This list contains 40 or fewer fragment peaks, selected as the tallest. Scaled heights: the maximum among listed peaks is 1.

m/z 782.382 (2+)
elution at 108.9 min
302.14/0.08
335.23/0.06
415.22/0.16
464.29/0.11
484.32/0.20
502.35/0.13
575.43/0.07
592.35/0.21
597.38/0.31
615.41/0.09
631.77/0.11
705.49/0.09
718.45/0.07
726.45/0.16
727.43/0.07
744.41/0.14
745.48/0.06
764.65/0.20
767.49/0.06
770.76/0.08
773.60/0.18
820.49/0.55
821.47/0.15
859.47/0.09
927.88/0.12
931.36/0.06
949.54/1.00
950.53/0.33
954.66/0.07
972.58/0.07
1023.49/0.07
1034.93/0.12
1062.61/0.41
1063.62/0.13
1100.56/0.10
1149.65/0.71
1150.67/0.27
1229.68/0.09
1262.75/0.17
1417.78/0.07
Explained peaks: 335.23 = y3 +GMK | 464.29 = y4 +E | 592.35 = y5 +Q | 705.49 = y6 +L | 820.49 = y7 +D | 949.54 = y8 +E | 1062.61 = y9 +I | 1149.65 = y10 +S | 1262.75 = y11 +L | 631.77 = y11++ | 302.14 = b3 +SDV | 415.22 = b4 +L | 502.35 = b5 +S | 615.41 = b6 +I | 744.41 = b7 +E | 859.47 = b8 +D | 972.58 = b9 +L | 1100.56 = b10 +Q | 1229.68 = b11 +E | 1417.78 = b13 +GM | 931.36 = y8-H2O | 484.32 = b5-H2O | 597.38 = b6-H2O | 726.45 = b7-H2O | 954.66 = b9-H2O | 773.60 = precursor-H2O++ | 727.43 = b7-H2O 13C | 745.48 = b7 13C | 821.47 = y7 13C | 950.53 = y8 13C | 1063.62 = y9 13C | 1150.67 = y10 13C
Shortlist:
1. SDVLSIEDLQEGMK - confident
Modifications: none
Formula: C65H110N16O26S
Calculated mass: 1562.7498 Da
Bond coverage: 10 of 13
Taxon: Staphylococcus aureus
Precursor neutral mass: 1562.749 Da
Order not shown by the fragments: S1-V3, G12-M13

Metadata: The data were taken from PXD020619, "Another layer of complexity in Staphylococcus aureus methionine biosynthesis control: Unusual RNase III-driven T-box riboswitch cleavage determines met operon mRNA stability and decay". Sampled organism(s): Staphylococcus aureus subsp. aureus str. Newman. The study examines how a T-box riboswitch and RNase III/RNase J-mediated RNA decay control the methionine biosynthesis operon metICFE-mdh in Staphylococcus aureus. For proteomics, bacteria grown in chemically defined medium without methionine were given methionine and sampled over time, both for label-free protein quantification and for protein half-life determination by a SILAC-style heavy/light arginine and lysine medium switch. Digestion protease: trypsin. Fragmentation | CID. Fragment tolerance: 0.5 m/z.